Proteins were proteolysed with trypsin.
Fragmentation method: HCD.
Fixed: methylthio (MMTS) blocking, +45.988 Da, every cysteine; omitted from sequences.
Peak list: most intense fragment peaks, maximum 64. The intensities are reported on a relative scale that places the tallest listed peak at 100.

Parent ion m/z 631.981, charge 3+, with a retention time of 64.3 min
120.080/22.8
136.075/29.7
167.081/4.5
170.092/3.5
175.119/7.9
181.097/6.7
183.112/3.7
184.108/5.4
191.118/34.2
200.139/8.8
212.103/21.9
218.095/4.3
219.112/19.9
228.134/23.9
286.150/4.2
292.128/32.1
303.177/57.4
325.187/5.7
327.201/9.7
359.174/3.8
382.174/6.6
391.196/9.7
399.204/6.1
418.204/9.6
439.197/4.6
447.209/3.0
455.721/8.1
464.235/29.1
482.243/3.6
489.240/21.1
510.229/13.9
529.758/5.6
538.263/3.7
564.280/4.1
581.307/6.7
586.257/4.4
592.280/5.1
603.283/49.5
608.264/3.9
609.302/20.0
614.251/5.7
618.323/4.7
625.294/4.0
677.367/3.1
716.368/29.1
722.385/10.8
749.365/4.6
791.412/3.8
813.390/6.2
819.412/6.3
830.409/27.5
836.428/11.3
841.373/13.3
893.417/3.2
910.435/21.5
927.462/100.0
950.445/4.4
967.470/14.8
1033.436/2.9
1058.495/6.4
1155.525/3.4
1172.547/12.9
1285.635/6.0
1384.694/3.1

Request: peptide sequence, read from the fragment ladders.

The precursor ion (m/z 631.981, charge 3+) has a neutral mass of 1892.921 Da.

y series (read from the C-terminus; start 19.018, water plus a proton):
y1 175.119: +156.101 = R
y2 303.177: +128.058 = Q
y3 418.204: +115.027 = D
y4 489.240: +71.036 = A
y5 603.283: +114.043 = N
y6 716.368: +113.085 = L/I
y7 830.409: +114.041 = N
y8 927.462: +97.053 = P
y9 1058.495: +131.033 = M
y10 1172.547: +114.052 = N
y11 1285.635: +113.088 = L/I
y12 1384.694: +99.059 = V
Spacing between the final y ion and MH+: 509.23 = a stretch that the mass alone does not identify

For the b series, read from the N-terminus and start from a proton (1.007):
b2 219.112: +218.105 = a gap that could be A + F
b3 382.174: +163.062 = Y
b4 510.229: +128.055 = Q
b5 609.302: +99.073 = V
b6 722.385: +113.083 = L/I
b7 836.428: +114.043 = N
b8 967.470: +131.042 = M

Partial sequence: (218.105 Da)YQVLNMPNLNADQR. L stands for leucine or isoleucine, which have the same mass.

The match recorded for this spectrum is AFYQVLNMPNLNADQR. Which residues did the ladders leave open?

218.105 Da is AF, whose residues add up to 218.106.
The peptide's calculated mass is 1892.920 Da.

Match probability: 99%
Labelled peaks:
immonium F	120.080
immonium Y	136.075
y1	175.119
internal-PN-CO	184.108
a2	191.118
internal-QV-CO	200.139
internal-PN	212.103
b2	219.112
internal-QV	228.134
y2-NH3	286.150
internal-YQ	292.128
y2	303.177
internal-PNL	325.187
internal-VLN	327.201
internal-LNM	359.174
b3	382.174
internal-YQV	391.196
y3	418.204
internal-FYQ	439.197
y8-NH3++	455.721
y8++	464.235
y4	489.240
b4	510.229
y9++	529.758
internal-FYQV	538.263
a5	581.307
y5-NH3	586.257
b5-NH3	592.280
y5	603.283
b5	609.302
internal-PNLNAD	625.294
y6	716.368
b6	722.385
y7-NH3	813.390
y7	830.409
b7	836.428
y8-NH3	910.435
y8	927.462
b8-NH3	950.445
b8	967.470
y9	1058.495
y10-NH3	1155.525
y10	1172.547
y11	1285.635
y12	1384.694